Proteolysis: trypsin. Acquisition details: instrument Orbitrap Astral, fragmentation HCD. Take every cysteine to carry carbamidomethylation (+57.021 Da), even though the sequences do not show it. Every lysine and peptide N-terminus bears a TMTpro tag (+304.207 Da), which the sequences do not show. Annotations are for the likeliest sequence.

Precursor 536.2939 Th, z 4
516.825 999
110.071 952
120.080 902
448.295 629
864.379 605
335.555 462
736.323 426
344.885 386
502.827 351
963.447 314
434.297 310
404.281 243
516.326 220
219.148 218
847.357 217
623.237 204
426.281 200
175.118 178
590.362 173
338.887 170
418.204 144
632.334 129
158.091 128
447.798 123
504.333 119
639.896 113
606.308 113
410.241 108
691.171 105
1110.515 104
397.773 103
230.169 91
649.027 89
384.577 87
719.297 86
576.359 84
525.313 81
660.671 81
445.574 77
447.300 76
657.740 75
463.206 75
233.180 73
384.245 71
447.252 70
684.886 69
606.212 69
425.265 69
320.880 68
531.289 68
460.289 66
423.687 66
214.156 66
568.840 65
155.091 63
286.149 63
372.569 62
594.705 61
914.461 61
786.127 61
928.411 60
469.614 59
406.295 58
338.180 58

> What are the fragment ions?
516.83 (b4²⁺), 110.07 (H immonium), 120.08 (F immonium), 448.30 (b3²⁺), 864.38 (y6), 736.32 (y5), 344.89 (b4³⁺), 963.45 (y7), 847.36 (y6-NH3), 623.24 (y4), 175.12 (y1), 590.36 (b5²⁺), 158.09 (y1-NH3), 639.90 (b6²⁺), 1110.52 (y8), 397.77 (b2²⁺), 719.30 (y5-NH3), 463.21 (y3), 606.21 (y4-NH3), 286.15 (y2-NH3), 469.61 (b7³⁺)

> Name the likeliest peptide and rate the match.
KGTHFVQLCCQR (99%)